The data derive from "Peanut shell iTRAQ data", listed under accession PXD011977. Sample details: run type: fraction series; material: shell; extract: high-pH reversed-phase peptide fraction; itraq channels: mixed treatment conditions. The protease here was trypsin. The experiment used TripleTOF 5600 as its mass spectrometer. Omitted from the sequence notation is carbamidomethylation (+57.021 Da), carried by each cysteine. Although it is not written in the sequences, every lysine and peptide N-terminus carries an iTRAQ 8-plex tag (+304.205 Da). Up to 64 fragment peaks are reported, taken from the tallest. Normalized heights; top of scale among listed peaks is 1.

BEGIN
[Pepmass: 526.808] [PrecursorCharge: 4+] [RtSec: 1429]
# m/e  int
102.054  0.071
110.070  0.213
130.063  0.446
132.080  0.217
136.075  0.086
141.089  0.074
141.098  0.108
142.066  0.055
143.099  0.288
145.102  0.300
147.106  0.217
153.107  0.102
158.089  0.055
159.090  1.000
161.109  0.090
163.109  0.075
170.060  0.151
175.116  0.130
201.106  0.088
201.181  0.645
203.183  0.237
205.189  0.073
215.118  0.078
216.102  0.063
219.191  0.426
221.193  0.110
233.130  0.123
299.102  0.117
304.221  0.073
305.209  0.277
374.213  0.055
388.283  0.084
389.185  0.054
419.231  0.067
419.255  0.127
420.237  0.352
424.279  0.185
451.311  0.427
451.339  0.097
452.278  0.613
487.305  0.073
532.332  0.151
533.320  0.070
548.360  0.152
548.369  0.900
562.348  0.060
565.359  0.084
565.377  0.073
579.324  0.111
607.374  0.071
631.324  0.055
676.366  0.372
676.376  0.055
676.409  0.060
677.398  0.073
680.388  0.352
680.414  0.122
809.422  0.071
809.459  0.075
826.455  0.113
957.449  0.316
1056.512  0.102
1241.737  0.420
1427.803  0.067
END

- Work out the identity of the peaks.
  451.311: y1
548.369: y2
677.398: y3
452.278: b1
565.359: b2
680.388: b3
809.422: b4
1241.737: b5
1427.803: b6
424.279: a1
102.054: imm. E
159.090: imm. W
305.209: tag ion

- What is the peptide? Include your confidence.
  FLDEKWEPK
Reliability: 0.99

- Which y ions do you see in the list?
  y1, y2 and y3.

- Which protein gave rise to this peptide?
  Protein argonaute (Ahy_A04g021608, A0A445DKV8), residues 768 to 776; the same sequence is also encoded elsewhere (other genes: 1).